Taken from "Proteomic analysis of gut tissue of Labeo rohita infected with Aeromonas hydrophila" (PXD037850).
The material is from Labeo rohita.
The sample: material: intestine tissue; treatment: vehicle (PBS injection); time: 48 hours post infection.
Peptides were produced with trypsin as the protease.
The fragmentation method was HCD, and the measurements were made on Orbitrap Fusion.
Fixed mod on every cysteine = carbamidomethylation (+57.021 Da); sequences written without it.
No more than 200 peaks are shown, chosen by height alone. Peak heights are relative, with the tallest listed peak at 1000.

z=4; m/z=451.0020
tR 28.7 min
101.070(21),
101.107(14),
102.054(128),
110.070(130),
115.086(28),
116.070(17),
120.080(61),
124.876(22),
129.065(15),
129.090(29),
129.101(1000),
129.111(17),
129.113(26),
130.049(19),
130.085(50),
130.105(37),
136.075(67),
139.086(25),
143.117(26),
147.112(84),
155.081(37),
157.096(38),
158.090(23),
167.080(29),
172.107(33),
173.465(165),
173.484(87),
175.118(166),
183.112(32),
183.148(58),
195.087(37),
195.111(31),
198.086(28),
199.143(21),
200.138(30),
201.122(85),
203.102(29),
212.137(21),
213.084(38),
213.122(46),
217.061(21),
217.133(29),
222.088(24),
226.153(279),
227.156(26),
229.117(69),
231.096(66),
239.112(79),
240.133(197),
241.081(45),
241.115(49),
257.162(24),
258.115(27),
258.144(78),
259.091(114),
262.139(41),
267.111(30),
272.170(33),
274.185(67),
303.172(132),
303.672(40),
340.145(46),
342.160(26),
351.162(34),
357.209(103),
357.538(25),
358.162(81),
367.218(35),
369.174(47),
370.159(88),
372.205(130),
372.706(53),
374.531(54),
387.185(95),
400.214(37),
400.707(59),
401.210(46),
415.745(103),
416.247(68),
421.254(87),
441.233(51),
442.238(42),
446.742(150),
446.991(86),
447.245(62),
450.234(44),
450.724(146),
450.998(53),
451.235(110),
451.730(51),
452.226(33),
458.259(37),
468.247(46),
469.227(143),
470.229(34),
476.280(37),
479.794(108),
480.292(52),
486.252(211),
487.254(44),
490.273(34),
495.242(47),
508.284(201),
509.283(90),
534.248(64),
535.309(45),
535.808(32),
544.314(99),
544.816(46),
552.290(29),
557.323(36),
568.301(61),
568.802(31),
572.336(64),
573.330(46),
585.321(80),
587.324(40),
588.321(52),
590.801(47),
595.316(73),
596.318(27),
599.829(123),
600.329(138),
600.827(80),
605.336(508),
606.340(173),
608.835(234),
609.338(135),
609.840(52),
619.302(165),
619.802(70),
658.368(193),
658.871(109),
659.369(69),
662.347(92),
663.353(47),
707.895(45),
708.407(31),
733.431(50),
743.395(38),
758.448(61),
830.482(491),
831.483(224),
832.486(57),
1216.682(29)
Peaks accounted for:
101.107	a_1
102.054	imm E
120.080	imm F
129.113	imm R
158.090	y_1-NH3
175.118	y_1
199.143	int(VV)
201.122	int(EV-CO)
226.153	int(KP)
227.156	int(KP) isotope
229.117	int(EV)
231.096	int(EE-CO)
240.133	b_2-H2O
241.081	int(EE-H2O)
241.115	b_2-NH3
257.162	y_2-NH3
258.144	b_2
259.091	int(EE)
274.185	y_2
303.172	y_5^2
303.672	y_5^2 isotope
367.218	y_6^2
369.174	b_3-H2O
370.159	b_3-NH3
387.185	b_3
415.745	y_7^2
416.247	y_7^2 isotope
421.254	y_3
446.742	precursor-NH3^4
446.991	precursor-NH3^4 isotope
447.245	precursor-NH3^4 2nd isotope
450.998	precursor^4
458.259	a_4
468.247	b_4-H2O
469.227	b_4-NH3
470.229	b_4-NH3 isotope
479.794	y_8^2
480.292	y_8^2 isotope
486.252	b_4
487.254	b_4 isotope
490.273	y_4-H2O
508.284	y_4
509.283	y_4 isotope
535.309	y_9-H2O^2
535.808	y_9-H2O^2 isotope
544.314	y_9^2
544.816	y_9^2 isotope
557.323	a_5
585.321	b_5
587.324	y_5-H2O
599.829	y_10-H2O^2
600.329	y_10-H2O^2 isotope
600.827	y_10-H2O^2 2nd isotope
605.336	y_5
606.340	y_5 isotope
608.835	y_10^2
609.338	y_10^2 isotope
609.840	y_10^2 2nd isotope
658.368	y_11^2
658.871	y_11^2 isotope
659.369	y_11^2 2nd isotope
707.895	y_12^2
733.431	y_6
830.482	y_7
831.483	y_7 isotope
832.486	y_7 2nd isotope
Peptide call: KEEVVEEKPKPSFVR, high
Theoretical neutral mass: 1799.9781 Da
Error: +0.4 ppm
Bonds covered: 13 of 14
Order taken from the database: K1-E2